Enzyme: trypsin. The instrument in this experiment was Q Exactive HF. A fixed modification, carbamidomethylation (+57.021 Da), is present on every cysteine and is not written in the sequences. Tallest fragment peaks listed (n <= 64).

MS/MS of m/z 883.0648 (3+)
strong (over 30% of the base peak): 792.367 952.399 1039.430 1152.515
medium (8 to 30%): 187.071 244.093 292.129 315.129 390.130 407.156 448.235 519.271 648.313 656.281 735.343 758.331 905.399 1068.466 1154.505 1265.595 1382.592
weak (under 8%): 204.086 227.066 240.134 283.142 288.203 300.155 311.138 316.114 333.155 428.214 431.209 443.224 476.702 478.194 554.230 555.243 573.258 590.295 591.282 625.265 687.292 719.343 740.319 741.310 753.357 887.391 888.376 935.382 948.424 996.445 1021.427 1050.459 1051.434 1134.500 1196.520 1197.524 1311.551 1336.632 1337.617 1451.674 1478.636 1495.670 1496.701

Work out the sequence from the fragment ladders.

The neutral mass calculated from the precursor m/z 883.0648 and charge 3+ is 2646.173 Da.

Series: y; read from: C-terminus; start: water plus a proton (19.018):
y2 288.203: +269.185 = a gap, perhaps L/I + R
y3 448.235: +160.032 = C(+57.02)
y4 519.271: +71.036 = A
y5 648.313: +129.042 = E
y6 735.343: +87.030 = S
y7 792.367: +57.024 = G
y8 952.399: +160.032 = C(+57.02)
y9 1039.430: +87.031 = S
y10 1152.515: +113.085 = L/I
y11 1265.595: +113.080 = L/I
y12 1336.632: +71.037 = A
y13 1451.674: +115.042 = D
Spacing between the final y ion and MH+: 1195.51 = unidentified residues

b ions: N-terminus first, starting mass one proton (1.007):
b? 187.071: +186.064 = a gap, perhaps W, or A + D, or E + G
b? 316.114: +129.043 = E
b? 573.258: +257.144 = a gap, perhaps E + K, or R + T
b? 687.292: +114.034 = N
b? 758.331: +71.039 = A
b? 905.399: +147.068 = F
b? 1068.466: +163.067 = Y
b? 1196.520: +128.054 = Q
b? 1311.551: +115.031 = D
b? 1382.592: +71.041 = A
b? 1495.670: +113.078 = L/I

That gives [gap 186.064]E[gap 257.144]NAFYQDALLSCGSEAC[gap 269.185]; these steps do not settle the rest. L = Leu or Ile.

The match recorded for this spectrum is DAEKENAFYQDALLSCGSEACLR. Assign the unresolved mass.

- DA: calculated 186.064, observed 186.064
- KE: calculated 257.138, observed 257.144
- LR: calculated 269.185, observed 269.185
Calculated mass 2646.169 Da; observed 2646.173 Da.

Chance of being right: 99%
Explained peaks:
ion	m/z
y9	1039.430
y10	1152.515
y7	792.367
y8	952.399
b8	905.399
y4	519.271
b7	758.331
YQD internal	407.156
EN internal	244.093
y11	1265.595
y6	735.343
b9	1068.466
YQ internal	292.129
ENA internal	315.129
b12	1382.592
y5	648.313
y3	448.235
b11(2+)	656.281
b2	187.071
b8-NH3	888.376
y2	288.203
y13	1451.674
y9-H2O	1021.427
b5	573.258
b6	687.292
b5-H2O	555.243
b13	1495.670
y10-H2O	1134.500
y12	1336.632
b9-H2O	1050.459
b9-NH3	1051.434
b11	1311.551
b7-NH3	741.310
y8-NH3	935.382
b3	316.114
y3-NH3	431.209
DAL internal	300.155
YQDA internal	478.194
FY internal	311.138
QDAL internal	428.214
b8-H2O	887.391
FY-CO internal	283.142
KENA internal	443.224
b13-NH3	1478.636
y8(2+)	476.702
NAF internal	333.155
b10 iso1	1197.524
b7-H2O	740.319
b10	1196.520